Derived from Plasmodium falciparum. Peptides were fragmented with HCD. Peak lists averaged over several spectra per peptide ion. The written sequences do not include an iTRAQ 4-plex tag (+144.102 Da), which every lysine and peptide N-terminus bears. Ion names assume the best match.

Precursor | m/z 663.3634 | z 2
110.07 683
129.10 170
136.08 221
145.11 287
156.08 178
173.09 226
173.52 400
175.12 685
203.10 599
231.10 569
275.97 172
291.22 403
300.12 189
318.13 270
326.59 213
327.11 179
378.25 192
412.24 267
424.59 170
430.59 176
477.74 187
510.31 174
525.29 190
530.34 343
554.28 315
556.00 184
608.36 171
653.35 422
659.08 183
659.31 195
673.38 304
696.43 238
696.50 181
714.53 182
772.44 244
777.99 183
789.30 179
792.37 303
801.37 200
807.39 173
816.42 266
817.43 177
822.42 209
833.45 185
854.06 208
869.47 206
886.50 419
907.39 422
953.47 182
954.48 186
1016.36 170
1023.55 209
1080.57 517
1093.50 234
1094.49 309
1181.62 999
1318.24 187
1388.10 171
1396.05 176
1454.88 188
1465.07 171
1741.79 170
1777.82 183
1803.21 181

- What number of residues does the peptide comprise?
  Number of residues: 10.

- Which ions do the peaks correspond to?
  175.12,y1
110.07,immonium H
1080.57,y9
653.35,b5
886.50,y7
554.28,b4
673.38,y5
145.11,tag ion
412.24,a3
816.42,b6
772.44,y6
136.08,immonium Y
1023.55,y8
869.47,y7-NH3
954.48,b7 M+1
953.47,b7
510.31,y4

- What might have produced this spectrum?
  TGHNVYHVVR
Confidence in the match: near certain

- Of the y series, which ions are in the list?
  y1, y4, y5, y6, y7, y8 and y9.

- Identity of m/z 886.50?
  The ion observed at m/z 886.50 is y7. It represents the last 7 residues (NVYHVVR), charge 1+.

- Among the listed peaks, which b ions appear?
  b4, b5, b6 and b7.